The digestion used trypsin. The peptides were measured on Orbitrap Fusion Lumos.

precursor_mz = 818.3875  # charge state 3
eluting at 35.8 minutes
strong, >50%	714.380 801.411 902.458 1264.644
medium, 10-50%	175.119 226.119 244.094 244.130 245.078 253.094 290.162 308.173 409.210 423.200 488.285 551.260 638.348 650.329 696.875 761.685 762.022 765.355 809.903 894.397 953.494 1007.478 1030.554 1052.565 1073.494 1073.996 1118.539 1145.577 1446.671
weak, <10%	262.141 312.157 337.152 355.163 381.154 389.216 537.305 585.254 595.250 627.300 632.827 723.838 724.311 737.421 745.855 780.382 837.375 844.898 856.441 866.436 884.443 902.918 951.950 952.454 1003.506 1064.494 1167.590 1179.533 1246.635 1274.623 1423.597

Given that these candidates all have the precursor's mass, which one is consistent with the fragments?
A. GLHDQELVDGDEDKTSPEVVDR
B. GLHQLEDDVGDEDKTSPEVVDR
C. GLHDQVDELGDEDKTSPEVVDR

Chosen: C (GLHDQVDELGDEDKTSPEVVDR). b and y ions matched: 20 for A, 17 for B and 25 for C.

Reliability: secure
Fragment ions: 175.119: y1+ | 244.094: int DQ | 244.130: int DK | 245.078: int DE | 253.094: int HD | 290.162: b3-H2O+ | 308.173: b3+ | 381.154: int HDQ | 389.216: y3+ | 423.200: b4+ | 488.285: y4+ | 551.260: b5+ | 650.329: b6+ | 714.380: y6+ | 723.838: y13++ | 761.685: y20+++ | 762.022: y20+++ isotope | 765.355: b7+ | 780.382: y14++ | 801.411: y7+ | 844.898: y15++ | 884.443: y8-H2O+ | 894.397: b8+ | 902.458: y8+ | 951.950: y17++ | 952.454: y17++ isotope | 1007.478: b9+ | 1030.554: y9+ | 1064.494: b10+ | 1073.494: y19++ | 1073.996: b20-NH3++ | 1145.577: y10+ | 1179.533: b11+ | 1274.623: y11+ | 1423.597: b13+ | 1446.671: y13+